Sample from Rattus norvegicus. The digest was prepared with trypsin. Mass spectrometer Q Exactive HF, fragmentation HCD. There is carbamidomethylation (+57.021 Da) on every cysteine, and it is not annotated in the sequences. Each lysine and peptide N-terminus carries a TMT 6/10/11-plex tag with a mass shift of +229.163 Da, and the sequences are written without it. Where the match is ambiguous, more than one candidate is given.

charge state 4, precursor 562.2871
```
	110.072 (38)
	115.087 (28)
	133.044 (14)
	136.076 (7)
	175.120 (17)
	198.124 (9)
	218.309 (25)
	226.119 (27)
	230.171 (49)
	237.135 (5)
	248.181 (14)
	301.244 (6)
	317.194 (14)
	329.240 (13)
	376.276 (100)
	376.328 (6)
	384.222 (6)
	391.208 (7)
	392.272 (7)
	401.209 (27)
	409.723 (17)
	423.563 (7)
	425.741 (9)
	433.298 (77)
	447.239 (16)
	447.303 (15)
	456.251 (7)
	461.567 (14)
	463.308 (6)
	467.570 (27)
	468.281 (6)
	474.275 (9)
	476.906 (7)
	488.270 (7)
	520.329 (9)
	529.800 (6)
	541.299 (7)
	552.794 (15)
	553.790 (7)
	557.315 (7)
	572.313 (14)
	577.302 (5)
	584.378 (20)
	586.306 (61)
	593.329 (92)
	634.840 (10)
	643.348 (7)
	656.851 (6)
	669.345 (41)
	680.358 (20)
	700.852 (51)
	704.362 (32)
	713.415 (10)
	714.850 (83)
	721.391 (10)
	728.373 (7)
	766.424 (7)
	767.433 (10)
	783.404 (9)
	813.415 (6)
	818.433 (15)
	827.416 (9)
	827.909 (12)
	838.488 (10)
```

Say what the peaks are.
376.276 → y1 +K
433.298 → y2 +G
593.329 → y3 +C
721.391 → y4 +Q
818.433 → y5 +P
409.723 → y5(2+)
468.281 → b2 +TH
456.251 → b6(2+)
586.306 → b8(2+) +PY
391.208 → b8(3+)
634.840 → b9(2+) +P
423.563 → b9(3+)
714.850 → b10(2+) +C
476.906 → b10(3+)
827.416 → b12(2+) +PQ
704.362 → y4-NH3
401.209 → y5-NH3(2+)
447.239 → b6-H2O(2+)
577.302 → b8-H2O(2+)
198.124 → internal-PQ-CO
226.119 → internal-PQ
110.072 → immonium H
133.044 → immonium C(cam)
136.076 → immonium Y
230.171 → whole tag

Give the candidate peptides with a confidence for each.
THTGERPYPCPQCGK
Match probability: 99%

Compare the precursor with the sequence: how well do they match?
That is an error of +2.4 ppm, since the calculated m/z is 562.2857.

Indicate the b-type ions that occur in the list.
b2, b6, b8, b9, b10 and b12.

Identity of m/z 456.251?
The peak at m/z 456.251 is the ion b6(2+), which here means the first 6 residues (THTGER), charge 2+.

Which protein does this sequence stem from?
RCG58974 (Zfp358, A6KQ05), residues 374 to 388.